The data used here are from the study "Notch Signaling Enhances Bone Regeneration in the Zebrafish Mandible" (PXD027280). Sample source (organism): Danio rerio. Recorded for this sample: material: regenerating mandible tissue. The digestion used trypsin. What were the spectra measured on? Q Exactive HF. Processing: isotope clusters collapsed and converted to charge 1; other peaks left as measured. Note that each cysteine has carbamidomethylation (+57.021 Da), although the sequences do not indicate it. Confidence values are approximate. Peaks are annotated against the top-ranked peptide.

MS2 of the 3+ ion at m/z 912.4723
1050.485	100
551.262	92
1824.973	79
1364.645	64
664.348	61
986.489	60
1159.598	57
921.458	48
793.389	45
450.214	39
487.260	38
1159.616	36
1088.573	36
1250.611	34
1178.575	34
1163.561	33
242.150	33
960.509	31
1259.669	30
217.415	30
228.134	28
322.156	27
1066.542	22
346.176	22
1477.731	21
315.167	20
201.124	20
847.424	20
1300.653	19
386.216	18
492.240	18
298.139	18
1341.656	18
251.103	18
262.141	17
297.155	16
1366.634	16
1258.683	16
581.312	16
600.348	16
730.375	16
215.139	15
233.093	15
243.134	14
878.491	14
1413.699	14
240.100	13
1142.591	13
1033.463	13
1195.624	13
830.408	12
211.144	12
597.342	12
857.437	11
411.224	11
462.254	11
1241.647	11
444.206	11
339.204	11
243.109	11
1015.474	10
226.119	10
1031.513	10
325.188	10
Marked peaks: SI internal (201.124), LT internal (215.139), LN internal (228.134), b2-H2O (233.093), IQ internal (242.150), NQ internal (243.109), LE internal (243.134), b2 (251.103), INS-H2O internal (297.155), INS internal (315.167), y2 (322.156), b3-H2O (346.176), y3-CH4SO (386.216), NSLE internal (444.206), y3 (450.214), y4-CH4SO (487.260), b4 (492.240), y4 (551.262), y5-CH4SO (600.348), y5 (664.348), y12-H2O++ (730.375), y6 (793.389), b7-NH3 (830.408), b7 (847.424), y7 (921.458), b8 (960.509), y8-CH4SO (986.489), y8-NH3 (1033.463), y8 (1050.485), b9 (1088.573), b10-NH3 (1142.591), b10 (1159.616), y9 (1163.561), b11-NH3 (1241.647), y10 (1250.611), b11 (1258.683), y11-CH4SO (1300.653), y11 (1364.645), y12 (1477.731), y16-CH4SO (1824.973)
Putative peptide: YSIQLNQLQAVINSLEQELTQM[Oxidation]R - 99%
Theoretical neutral mass: 2734.3960 Da; Precursor error: -0.3 ppm; Intensity explained: 75%; Bonds covered: 17 of 22; Residues the ladder does not order: Y1-S2, I3-Q4, L5-Q7, M22-R23